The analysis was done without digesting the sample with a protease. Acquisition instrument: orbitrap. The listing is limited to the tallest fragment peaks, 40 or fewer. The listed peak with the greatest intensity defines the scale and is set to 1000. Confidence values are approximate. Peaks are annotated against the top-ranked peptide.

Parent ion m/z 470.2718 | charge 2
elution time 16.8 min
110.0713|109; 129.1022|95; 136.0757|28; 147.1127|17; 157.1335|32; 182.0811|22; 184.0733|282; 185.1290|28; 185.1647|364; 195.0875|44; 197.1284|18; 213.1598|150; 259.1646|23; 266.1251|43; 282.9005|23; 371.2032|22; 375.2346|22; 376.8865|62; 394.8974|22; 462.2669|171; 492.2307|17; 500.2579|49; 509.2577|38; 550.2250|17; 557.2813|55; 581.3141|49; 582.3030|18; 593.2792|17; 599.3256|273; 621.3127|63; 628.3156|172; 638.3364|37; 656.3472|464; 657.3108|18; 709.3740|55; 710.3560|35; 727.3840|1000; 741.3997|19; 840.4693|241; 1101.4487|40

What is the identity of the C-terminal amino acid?
It is valine (V).

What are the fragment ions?
y_3 +RTV 375.2346 | y_4 +S 462.2669 | y_5 +H 599.3256 | y_6 +G 656.3472 | y_7 +A 727.3840 | y_8 +L 840.4693 | b_2 +VL 213.1598 | y_5-H2O 581.3141 | y_5-NH3 582.3030 | y_6-H2O 638.3364 | y_7-H2O 709.3740 | y_7-NH3 710.3560 | a_2 185.1647 | int. LA-CO 157.1335 | int. LA 185.1290 | int. GH 195.0875 | int. AGH 266.1251 | immonium H 110.0713

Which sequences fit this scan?
1. VLAGHSRTV [0.99]

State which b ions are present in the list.
b2.

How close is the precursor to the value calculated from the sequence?
The mass error is -0.8 ppm, as the calculated m/z is 470.2722.